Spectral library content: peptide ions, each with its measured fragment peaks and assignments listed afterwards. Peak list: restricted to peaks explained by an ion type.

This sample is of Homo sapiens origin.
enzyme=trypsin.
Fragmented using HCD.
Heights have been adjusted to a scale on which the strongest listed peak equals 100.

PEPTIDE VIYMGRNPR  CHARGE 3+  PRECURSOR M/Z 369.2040
BEGIN PEAKS
	112.0873 (3%) immonium R-NH3
	136.0759 (24%) immonium Y
	175.1195 (10%) y1
	185.1653 (28%) a2
	213.1604 (4%) b2
	249.1605 (5%) IY-CO internal
	255.1456 (2%) y2-NH3
	272.1723 (6%) y2
	277.1555 (3%) IY internal
	300.1737 (3%) y5++
	365.6931 (8%) y6++
	386.2150 (2%) y3
	438.7111 (5%) y7-NH3++
	447.2246 (100%) y7++
	503.7668 (43%) y8++
	582.3112 (21%) y5-NH3
	713.3518 (18%) y6-NH3
	876.4161 (5%) y7-NH3
END PEAKS
P(correct): 0.99

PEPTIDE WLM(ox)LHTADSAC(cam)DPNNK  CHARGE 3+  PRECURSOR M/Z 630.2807
BEGIN PEAKS
	110.0714 (35%) immonium H
	129.1021 (31%) y1-H2O
	130.0863 (10%) y1-NH3
	133.0429 (13%) immonium C(cam)
	147.1126 (10%) y1
	159.0914 (80%) immonium W
	212.1027 (15%) PN internal
	261.1239 (5%) LM(ox) internal
	261.1557 (18%) y2
	272.1751 (24%) a2
	276.0647 (10%) C(cam)D internal
	326.1458 (11%) PNN internal
	327.1295 (14%) DPN internal
	455.2239 (20%) y4-NH3
	472.2504 (100%) y4
	747.3071 (16%) y6
	818.3436 (6%) y7
	905.3768 (5%) y8
	1020.4047 (10%) y9
	1192.4882 (6%) y11
END PEAKS
P(correct): 0.99

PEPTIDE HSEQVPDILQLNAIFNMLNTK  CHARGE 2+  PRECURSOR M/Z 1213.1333
BEGIN PEAKS
	110.0718 (30%) immonium H
	225.0985 (32%) b2
	248.1606 (8%) y2
	345.1406 (9%) SEQ internal
	354.1421 (11%) b3
	362.2038 (13%) y3
	454.2040 (6%) a4
	464.1892 (7%) b4-H2O
	475.2884 (13%) y4
	482.1997 (41%) b4
	553.2734 (35%) a5
	563.2572 (14%) b5-H2O
	581.2683 (100%) b5
	606.3284 (9%) y5
	720.3709 (11%) y6
	723.3726 (9%) b13++
	793.3475 (12%) b7
	867.4385 (20%) y7
	906.4317 (11%) b8
	980.5223 (7%) y8
	1019.5182 (11%) b9
	1147.5759 (9%) b10
	1165.6031 (9%) y10
	1204.6217 (11%) prec-NH3++
	1261.6659 (8%) y11-NH3
	1278.6956 (8%) y11
	1406.7412 (7%) y12
	1519.8293 (8%) y13
	1558.8250 (7%) b14
	1845.0001 (24%) y16
	1845.9993 (35%) y16 iso1
END PEAKS
P(correct): 0.99

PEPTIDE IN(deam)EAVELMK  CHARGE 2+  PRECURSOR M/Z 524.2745
BEGIN PEAKS
	102.0555 (15%) immonium E
	129.1025 (21%) y1-H2O
	130.0865 (14%) y1-NH3
	147.1130 (25%) y1
	201.1236 (9%) a2
	215.1395 (8%) EL-CO internal
	217.0820 (9%) N(deam)E-CO internal
	229.1186 (23%) b2
	243.1338 (6%) EL internal
	245.0773 (15%) N(deam)E internal
	278.1534 (11%) y2
	300.1568 (9%) EAV internal
	316.1141 (13%) N(deam)EA internal
	330.1646 (5%) a3
	358.1614 (6%) b3
	391.2375 (15%) y3
	413.2408 (7%) AVEL internal
	415.1830 (6%) N(deam)EAV internal
	429.1985 (4%) b4
	520.2808 (17%) y4
	619.3507 (13%) y5
	657.3126 (14%) b6
	690.3871 (32%) y6
	819.4285 (17%) y7
	916.4388 (4%) y8-H2O
	934.4561 (100%) y8
END PEAKS
P(correct): 0.99

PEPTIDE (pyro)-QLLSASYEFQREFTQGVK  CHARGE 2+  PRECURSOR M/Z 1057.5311
BEGIN PEAKS
	120.0809 (36%) immonium F
	129.1025 (67%) y1-H2O
	130.0864 (47%) y1-NH3
	147.1129 (100%) y1
	246.1818 (24%) y2
	303.2025 (72%) y3
	338.2068 (38%) b3
	407.2283 (65%) b4-H2O
	414.2365 (21%) y4-NH3
	425.2399 (42%) b4
	431.2620 (28%) y4
	478.2661 (48%) b5-H2O
	496.2802 (24%) b5
	532.3123 (37%) y5
	565.2990 (34%) b6-H2O
	583.3094 (27%) b6
	888.9405 (28%) y15++
	934.9421 (33%) b16++
	935.4372 (41%) b16++ iso1
	964.5166 (21%) y8
	1048.5327 (57%) prec-H2O++
	1239.6664 (50%) y10
	1368.6880 (21%) y11
	1369.6908 (24%) y11 iso1
	1435.6969 (25%) b12
	1582.7430 (21%) b13
	1583.7596 (25%) b13 iso1
	1811.8413 (20%) b15
	1868.8597 (23%) b16
	1967.9121 (21%) b17
END PEAKS
P(correct): 0.99

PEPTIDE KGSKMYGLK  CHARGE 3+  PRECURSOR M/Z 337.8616
BEGIN PEAKS
	129.1027 (100%) y1-H2O
	130.0867 (42%) y1-NH3
	136.0761 (30%) immonium Y
	147.1131 (57%) y1
	216.1344 (8%) SK internal
	260.1979 (10%) y2
	273.1558 (11%) b3
	317.2188 (41%) y3
	332.1853 (83%) prec-NH3+++
	352.1328 (7%) MYG internal
	370.2123 (7%) y6++
	384.2261 (13%) b4-NH3
	401.2527 (14%) b4
	404.1966 (9%) GSKM internal
	413.7271 (8%) y7++
	433.2350 (10%) b8++
	433.7303 (18%) y8-NH3++
	442.2402 (58%) y8++
	480.2824 (67%) y4
	611.3235 (33%) y5
END PEAKS
P(correct): 0.99